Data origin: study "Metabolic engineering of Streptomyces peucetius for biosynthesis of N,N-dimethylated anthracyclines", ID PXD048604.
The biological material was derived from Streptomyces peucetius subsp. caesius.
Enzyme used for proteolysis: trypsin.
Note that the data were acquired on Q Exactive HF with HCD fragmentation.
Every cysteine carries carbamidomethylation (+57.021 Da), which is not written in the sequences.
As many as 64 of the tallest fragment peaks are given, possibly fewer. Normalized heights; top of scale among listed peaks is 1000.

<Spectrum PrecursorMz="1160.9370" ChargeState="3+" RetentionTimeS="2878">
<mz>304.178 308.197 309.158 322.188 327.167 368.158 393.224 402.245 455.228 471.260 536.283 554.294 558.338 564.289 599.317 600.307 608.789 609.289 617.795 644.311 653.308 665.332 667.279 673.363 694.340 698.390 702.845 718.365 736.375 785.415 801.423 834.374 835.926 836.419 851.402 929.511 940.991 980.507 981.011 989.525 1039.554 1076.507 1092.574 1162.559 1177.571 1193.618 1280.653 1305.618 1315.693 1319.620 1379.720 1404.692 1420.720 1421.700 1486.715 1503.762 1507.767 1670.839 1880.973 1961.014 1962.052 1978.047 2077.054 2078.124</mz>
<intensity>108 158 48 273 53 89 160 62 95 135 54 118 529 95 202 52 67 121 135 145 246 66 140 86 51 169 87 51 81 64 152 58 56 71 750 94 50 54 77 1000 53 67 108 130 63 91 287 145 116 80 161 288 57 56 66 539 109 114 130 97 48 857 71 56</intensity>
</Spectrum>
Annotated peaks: 304.178 -> b3-H2O+ | 308.197 -> PPI internal | 322.188 -> b3+ | 327.167 -> PQT internal | 393.224 -> b4+ | 402.245 -> y4+ | 455.228 -> PQTGA internal | 471.260 -> PPIY internal | 554.294 -> PQTGAV internal | 558.338 -> y6+ | 564.289 -> b6+ | 599.317 -> PPIYQ internal | 608.789 -> b13-H2O++ | 609.289 -> b13-NH3++ | 617.795 -> b13++ | 644.311 -> b14-H2O++ | 653.308 -> b14++ | 665.332 -> b7+ | 673.363 -> y7+ | 694.340 -> b15-NH3++ | 698.390 -> PPIYQV internal | 702.845 -> b15++ | 718.365 -> b8-H2O+ | 736.375 -> b8+ | 801.423 -> y8+ | 834.374 -> b9-NH3+ | 835.926 -> y15++ | 851.402 -> b9+ | 929.511 -> y9+ | 940.991 -> y17++ | 980.507 -> y18-H2O++ | 981.011 -> y18-NH3++ | 989.525 -> y18++ | 1076.507 -> b11+ | 1092.574 -> y10+ | 1177.571 -> b12+ | 1193.618 -> y11+ | 1280.653 -> y12+ | 1305.618 -> b14+ | 1315.693 -> y25++ | 1379.720 -> y13+ | 1404.692 -> b15+ | 1486.715 -> b16-NH3+ | 1503.762 -> b16+ | 1507.767 -> y14+ | 1670.839 -> y15+ | 1880.973 -> y17+ | 1961.014 -> y18-NH3+ | 1978.047 -> y18+
Candidate: AIHAGNTADPQTGAVVPPIYQVSTYKQDGVGGLR
Estimated confidence: 0.99
Lower-ranked matches: none
Modifications: none
Molecular formula: C153H242N44O49
Bond coverage: 24 of 33
Source protein: Cystathionine gamma-synthase (OGH68_23175, A0ABY6ID04)
Position in protein: 14-47
Taxon: Streptomyces peucetius
Measured neutral mass: 3479.789 Da